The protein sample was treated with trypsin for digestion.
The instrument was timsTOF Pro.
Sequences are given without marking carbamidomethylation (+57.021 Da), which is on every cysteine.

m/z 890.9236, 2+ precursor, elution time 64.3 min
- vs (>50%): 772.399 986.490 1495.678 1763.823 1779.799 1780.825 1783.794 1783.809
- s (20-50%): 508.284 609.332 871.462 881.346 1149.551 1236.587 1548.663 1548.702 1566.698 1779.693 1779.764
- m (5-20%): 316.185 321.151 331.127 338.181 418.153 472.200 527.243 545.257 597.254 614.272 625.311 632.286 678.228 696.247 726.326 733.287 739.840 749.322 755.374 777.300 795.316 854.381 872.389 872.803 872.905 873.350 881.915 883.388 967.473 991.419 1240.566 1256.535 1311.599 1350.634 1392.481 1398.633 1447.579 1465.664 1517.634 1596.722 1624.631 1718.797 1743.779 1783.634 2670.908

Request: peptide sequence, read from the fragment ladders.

The neutral mass is 1779.833 Da for the 2+ precursor at m/z 890.9236.

y series from the C-terminal end, starting value H2O + H+ (19.018):
y2 338.181: +319.163 = a gap that may be R + Y (this step gives no order)
y4 508.284: +170.103 = a gap that may be A + V, or G + L/I (this step gives no order)
y5 609.332: +101.048 = T
y6 772.399: +163.067 = Y
y7 871.462: +99.063 = V
y8 986.490: +115.028 = D
y9 1149.551: +163.061 = Y
y10 1236.587: +87.036 = S
y11 1350.634: +114.047 = N
y12 1465.664: +115.030 = D
y13 1566.698: +101.034 = T
Gap from the last y ion to MH+: 214.14 = a gap that may be L/I + T (this step gives no order)

Reading from the N-terminal end, the b series starts at a proton (1.007):
b ion 316.185: +315.178 = a gap, left open
b ion 545.257: +229.072 = a gap that may be D + N (this step gives no order)
b ion 632.286: +87.029 = S

That gives (214.14 Da)TDNSYDVYT(170.103 Da)(319.163 Da); these steps do not settle the rest.

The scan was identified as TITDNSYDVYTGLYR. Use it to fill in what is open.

Gap 214.14 -> TI (214.132)
Gap 170.103 -> GL (170.106)
Gap 319.163 -> YR (319.164)
The whole peptide comes to 1779.832 Da, against 1779.833 measured.

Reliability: confident
Peak labels: 316.19 [b3], 321.15 [y2-17], 338.18 [y2], 418.15 [internal-TDNS], 508.28 [y4], 527.24 [b5-18], 545.26 [b5], 609.33 [y5], 614.27 [b6-18], 632.29 [b6], 755.37 [y6-17], 772.40 [y6], 871.46 [y7], 881.92 [precursor-18^2], 986.49 [y8], 1149.55 [y9], 1236.59 [y10], 1256.54 [b11-17], 1350.63 [y11], 1465.66 [y12], 1548.70 [y13-18], 1566.70 [y13], 1780.83 [precursor]